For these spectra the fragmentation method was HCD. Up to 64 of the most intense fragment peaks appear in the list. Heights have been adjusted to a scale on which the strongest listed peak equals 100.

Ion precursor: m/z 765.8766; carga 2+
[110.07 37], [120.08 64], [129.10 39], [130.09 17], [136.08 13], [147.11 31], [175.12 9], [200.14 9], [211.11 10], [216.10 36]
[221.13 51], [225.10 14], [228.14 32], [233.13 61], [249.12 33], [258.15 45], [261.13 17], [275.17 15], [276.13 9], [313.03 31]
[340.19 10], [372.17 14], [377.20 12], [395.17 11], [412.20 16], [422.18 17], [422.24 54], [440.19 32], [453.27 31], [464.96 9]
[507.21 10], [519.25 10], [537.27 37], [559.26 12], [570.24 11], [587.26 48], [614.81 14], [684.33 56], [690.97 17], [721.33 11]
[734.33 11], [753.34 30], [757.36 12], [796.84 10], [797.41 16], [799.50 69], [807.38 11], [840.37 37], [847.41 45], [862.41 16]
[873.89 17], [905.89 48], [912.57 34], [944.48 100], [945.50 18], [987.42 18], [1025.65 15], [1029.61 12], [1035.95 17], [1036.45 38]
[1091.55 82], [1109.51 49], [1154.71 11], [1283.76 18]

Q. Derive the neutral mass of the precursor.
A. 1529.739 Da, which is the difference m/z − 1.00728 multiplied by 2.

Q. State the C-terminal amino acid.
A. Lysine (K).

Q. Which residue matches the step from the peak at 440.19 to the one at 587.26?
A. For a gap of 147.07, the match is phenylalanine (F), with residue mass 147.07.

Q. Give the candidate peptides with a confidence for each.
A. TNSHFFLFDFQK
Reliability: 0.99

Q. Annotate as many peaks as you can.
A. y1 +K = 147.11, y2 +Q = 275.17, y3 +F = 422.24, y4 +D = 537.27, y5 +F = 684.33, y6 +L = 797.41, y7 +F = 944.48, y8 +F = 1091.55, y9^2 +H = 614.81, b2 +TN = 216.10, b4 +SH = 440.19, b5 +F = 587.26, b6 +F = 734.33, b7 +L = 847.41, b9 +FD = 1109.51, y1-H2O = 129.10, y1-NH3 = 130.09, y2-NH3 = 258.15, b4-H2O = 422.18, b5-NH3 = 570.24, a4 = 412.20, a5 = 559.26, parent-NH3^2 = 757.36, int(SH) = 225.10, int(FQ) = 276.13, immonium H = 110.07, immonium F = 120.08

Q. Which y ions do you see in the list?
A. y1, y2, y3, y4, y5, y6, y7, y8 and y9.

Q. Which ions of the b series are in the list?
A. b2, b4, b5, b6, b7 and b9.

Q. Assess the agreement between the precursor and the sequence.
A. The error is +5.4 ppm relative to the theoretical m/z of 765.8724.

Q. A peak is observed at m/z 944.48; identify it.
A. m/z 944.48 is labelled y7, which refers to the last 7 residues (FLFDFQK), charge 1+.